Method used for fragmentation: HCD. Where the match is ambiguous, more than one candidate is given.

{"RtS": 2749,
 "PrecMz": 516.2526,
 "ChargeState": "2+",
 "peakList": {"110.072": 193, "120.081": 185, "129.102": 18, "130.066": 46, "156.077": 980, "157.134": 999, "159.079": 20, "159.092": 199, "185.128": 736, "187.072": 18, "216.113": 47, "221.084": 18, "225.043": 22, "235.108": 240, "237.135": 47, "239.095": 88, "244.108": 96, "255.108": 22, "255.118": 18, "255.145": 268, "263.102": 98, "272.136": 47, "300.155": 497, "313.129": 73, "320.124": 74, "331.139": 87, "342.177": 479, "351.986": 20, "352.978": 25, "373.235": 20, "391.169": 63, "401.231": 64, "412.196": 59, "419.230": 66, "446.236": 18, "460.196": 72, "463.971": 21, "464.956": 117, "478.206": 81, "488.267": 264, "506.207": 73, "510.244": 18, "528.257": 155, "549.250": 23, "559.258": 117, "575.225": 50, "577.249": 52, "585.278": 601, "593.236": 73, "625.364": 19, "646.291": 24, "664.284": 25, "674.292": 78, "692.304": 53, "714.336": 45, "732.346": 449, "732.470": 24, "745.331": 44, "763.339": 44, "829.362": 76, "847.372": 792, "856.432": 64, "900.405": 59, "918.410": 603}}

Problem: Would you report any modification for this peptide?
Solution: None to report.

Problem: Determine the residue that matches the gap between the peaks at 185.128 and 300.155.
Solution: The gap equals 115.027 and corresponds to aspartate (D), which has a residue mass of 115.027.

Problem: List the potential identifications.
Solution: IADFGWSVH (firm)

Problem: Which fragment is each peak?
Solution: {"y1": 156.077, "y2": 255.145, "y3": 342.177, "y4": 528.257, "y5": 585.278, "y6": 732.346, "y7": 847.372, "y8": 918.410, "b2": 185.128, "b3": 300.155, "y2-18": 237.135, "y4-18": 510.244, "y6-18": 714.336, "y7-18": 829.362, "y8-18": 900.405, "a2": 157.134, "internal AD": 187.072, "internal GW-28": 216.113, "internal DF-28": 235.108, "internal GW": 244.108, "internal DF": 263.102, "internal GWS-18": 313.129, "internal DFG": 320.124, "internal GWS": 331.139, "internal FGWS": 478.206, "internal DFGW": 506.207, "imm H": 110.072, "imm F": 120.081, "imm W": 159.092}